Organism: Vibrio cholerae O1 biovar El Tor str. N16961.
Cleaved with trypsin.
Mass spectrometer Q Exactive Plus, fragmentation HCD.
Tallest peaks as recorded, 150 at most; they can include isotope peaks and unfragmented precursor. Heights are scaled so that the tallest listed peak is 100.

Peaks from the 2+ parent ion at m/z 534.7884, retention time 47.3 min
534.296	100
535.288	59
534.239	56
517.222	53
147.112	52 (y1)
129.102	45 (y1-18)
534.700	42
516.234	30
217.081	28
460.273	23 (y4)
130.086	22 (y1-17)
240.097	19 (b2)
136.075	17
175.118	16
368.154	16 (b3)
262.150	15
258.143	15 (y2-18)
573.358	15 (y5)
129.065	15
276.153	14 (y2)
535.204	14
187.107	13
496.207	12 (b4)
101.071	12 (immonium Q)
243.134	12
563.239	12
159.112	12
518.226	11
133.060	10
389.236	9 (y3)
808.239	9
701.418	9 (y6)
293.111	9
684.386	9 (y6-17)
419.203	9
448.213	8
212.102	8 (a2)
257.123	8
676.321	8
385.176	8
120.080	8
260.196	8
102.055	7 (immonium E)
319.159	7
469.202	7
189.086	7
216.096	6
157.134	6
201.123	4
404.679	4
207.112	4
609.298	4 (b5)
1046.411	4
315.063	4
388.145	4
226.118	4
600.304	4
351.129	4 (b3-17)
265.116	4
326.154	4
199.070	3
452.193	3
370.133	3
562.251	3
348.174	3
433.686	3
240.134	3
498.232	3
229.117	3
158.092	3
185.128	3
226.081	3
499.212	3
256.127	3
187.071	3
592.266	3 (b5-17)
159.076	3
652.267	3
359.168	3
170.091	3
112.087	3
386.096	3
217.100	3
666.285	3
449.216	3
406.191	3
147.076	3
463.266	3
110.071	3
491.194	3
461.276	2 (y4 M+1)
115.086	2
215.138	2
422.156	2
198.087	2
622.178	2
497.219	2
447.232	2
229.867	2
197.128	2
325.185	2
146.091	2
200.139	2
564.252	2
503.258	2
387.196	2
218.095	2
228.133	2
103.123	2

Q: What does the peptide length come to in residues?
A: Length: 9 residues.

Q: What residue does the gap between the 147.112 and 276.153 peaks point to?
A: A difference of 129.041 is observed; it matches glutamate (E), residue mass 129.043.

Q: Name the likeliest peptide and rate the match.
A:
* [Gln->pyro-Glu]-QQQQLAIEK [0.99]

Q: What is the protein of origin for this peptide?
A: DUF2489 domain-containing protein (VC_0115, Q9KVM6), residues 38 to 46.

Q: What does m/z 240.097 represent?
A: That peak, m/z 240.097, is b2: the first 2 residues (QQ), charge 1+.

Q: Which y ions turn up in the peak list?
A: y1, y2, y3, y4, y5 and y6.

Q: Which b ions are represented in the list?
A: b2, b3, b4 and b5.